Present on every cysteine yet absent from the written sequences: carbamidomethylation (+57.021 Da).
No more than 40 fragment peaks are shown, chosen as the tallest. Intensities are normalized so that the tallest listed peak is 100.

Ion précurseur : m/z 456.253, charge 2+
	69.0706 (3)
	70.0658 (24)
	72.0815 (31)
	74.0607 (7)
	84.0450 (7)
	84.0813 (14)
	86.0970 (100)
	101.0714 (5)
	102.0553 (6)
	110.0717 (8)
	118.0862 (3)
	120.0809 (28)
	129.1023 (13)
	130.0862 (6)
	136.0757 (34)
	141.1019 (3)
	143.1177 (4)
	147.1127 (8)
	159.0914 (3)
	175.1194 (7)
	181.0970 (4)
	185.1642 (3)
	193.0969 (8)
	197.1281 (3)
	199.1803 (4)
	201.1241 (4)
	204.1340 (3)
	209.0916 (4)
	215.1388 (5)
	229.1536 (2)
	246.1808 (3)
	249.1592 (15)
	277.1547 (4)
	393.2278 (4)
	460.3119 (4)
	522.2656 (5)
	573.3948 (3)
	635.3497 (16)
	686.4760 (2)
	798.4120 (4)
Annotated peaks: {"y1": 175.1194, "y3": 393.2278, "y4": 522.2656, "y5": 635.3497, "y6": 798.4120, "b2": 277.1547, "a2": 249.1592, "imm(E-H2O)": 84.0450, "imm(L/I)": 86.0970, "imm(E)": 102.0553, "imm(F)": 120.0809, "imm(Y)": 136.0757}
Hits:
1. LYLEAFR - firm
Mods: none
Calculated mass: 910.4913 Da
Intensity explained: 56%
Bonds covered: 5 of 6
Protein match: Golgi-specific brefeldin A-resistance guanine nucleotide exchange factor 1 (Gbf1, Q6DFZ1)
Protein's organism: Mus musculus
Order not fixed by the main ion series: A5-F6

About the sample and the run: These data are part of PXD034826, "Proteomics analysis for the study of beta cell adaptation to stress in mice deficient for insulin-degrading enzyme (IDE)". The sample was taken from Mus musculus. The sample: strain: NOD; material: pancreatic islets. Digest: trypsin. The mass spectrometer used for acquisition was timsTOF. Fragment m/z values are singly charged equivalents where a charge could be assigned, and as recorded otherwise.